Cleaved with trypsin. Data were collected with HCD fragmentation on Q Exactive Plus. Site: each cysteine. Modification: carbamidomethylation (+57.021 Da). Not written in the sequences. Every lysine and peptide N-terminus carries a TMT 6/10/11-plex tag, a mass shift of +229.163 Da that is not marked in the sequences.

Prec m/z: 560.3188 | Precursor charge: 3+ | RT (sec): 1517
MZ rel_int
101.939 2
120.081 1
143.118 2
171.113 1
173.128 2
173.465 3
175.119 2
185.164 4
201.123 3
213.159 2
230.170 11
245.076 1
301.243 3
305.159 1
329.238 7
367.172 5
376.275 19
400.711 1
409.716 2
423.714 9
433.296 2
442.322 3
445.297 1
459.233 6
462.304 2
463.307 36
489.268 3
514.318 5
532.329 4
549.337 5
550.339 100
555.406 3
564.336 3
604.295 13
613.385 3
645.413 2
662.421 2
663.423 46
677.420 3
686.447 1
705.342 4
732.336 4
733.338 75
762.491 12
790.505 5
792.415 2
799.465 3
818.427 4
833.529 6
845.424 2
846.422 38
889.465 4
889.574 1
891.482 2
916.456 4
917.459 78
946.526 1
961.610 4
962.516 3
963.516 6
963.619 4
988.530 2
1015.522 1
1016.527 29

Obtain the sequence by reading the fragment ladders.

Precursor m/z 560.3188, charge 3+, neutral mass 1677.935 Da.

The y series goes from the C-terminus, and its starting value is water plus a proton (19.018):
y1 376.275: +357.257 = K(+229.16)
y2 463.307: +87.032 = S
y3 550.339: +87.032 = S
y4 663.423: +113.084 = L/I
y5 762.491: +99.068 = V
y6 833.529: +71.038 = A
From the last y ion to the intact peptide (MH+): 845.41 = a stretch that the mass alone does not identify

b-ion ladder, read starting at the N-terminus, from a single proton (1.007):
b1 329.238: +328.231 = V with the terminal +229.16
b2 489.268: +160.030 = C(+57.02)
b3 604.295: +115.027 = D
b4 733.338: +129.043 = E
b5 846.422: +113.084 = L/I
b6 917.459: +71.037 = A
b7 1016.527: +99.068 = V

For the matched peptide, VCDEIAVISSK, the calculated mass is 1677.938 Da. These steps cannot tell L from I.

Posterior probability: 0.99
Fragment matches: 143.118 [internal-AV-CO], 171.113 [internal-AV], 173.128 [internal-IS-CO], 185.164 [internal-VI-CO], 201.123 [internal-IS], 213.159 [internal-VI], 230.170 [cleaved tag], 245.076 [internal-DE], 301.243 [a(1)], 329.238 [b(1)], 376.275 [y(1)], 445.297 [y(2)-H2O], 463.307 [y(2)], 489.268 [b(2)], 532.329 [y(3)-H2O], 550.339 [y(3)], 604.295 [b(3)], 645.413 [y(4)-H2O], 663.423 [y(4)], 705.342 [a(4)], 733.338 [b(4)], 762.491 [y(5)], 818.427 [a(5)], 833.529 [y(6)], 846.422 [b(5)], 889.465 [a(6)], 917.459 [b(6)], 988.530 [a(7)], 1016.527 [b(7)]